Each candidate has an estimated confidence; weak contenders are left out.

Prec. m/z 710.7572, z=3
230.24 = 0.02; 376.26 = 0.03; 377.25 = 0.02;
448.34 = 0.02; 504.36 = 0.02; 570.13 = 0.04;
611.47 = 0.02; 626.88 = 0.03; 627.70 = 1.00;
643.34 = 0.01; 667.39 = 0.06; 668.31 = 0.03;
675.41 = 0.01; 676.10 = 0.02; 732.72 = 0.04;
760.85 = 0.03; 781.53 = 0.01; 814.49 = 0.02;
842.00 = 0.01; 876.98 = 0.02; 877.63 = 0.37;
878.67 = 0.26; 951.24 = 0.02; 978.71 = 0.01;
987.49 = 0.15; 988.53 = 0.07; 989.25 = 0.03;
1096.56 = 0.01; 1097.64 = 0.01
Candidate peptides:
1. (+229.16)-FAYGIK(+229.16)DPIYQK(+229.16): 99%
Chemical formula: C94[13C]12H163N18[15N]3O24
Mass error: +0.2 ppm
Share of listed intensity explained: 67%
Backbone bonds with an ion: 7 of 11
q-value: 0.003
Organism: Escherichia coli
Observed mass: 2129.250 Da
Order taken from the database: F1-A2, G4-K6, P8-I9
Annotation:
376.26,y1+
504.36,y2+
667.39,y3+
448.34,b2+
611.47,b3+
570.13,b6++
627.70,b7++
732.72,b9++
877.63,y5+ or y11++

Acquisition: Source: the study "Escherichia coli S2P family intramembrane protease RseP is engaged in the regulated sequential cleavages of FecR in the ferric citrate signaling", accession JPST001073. Origin (species): Escherichia coli. The sample: strain: K-12 ΔrseA ΔrseP (KK377); material: cells; extract: membrane fraction; medium: L broth with 0.4% glucose, 1 mM IPTG, 1 mM cAMP; time: mid-log phase; method: TMT 6-plex, SPS-MS3, Orbitrap Fusion Lumos, CID ion trap MS2; tmt channels: RseP wild type and RseP(E23Q) mutant, 3 replicates each. Cleaved with trypsin. MS2 resolution: low (0.5 m/z tolerance).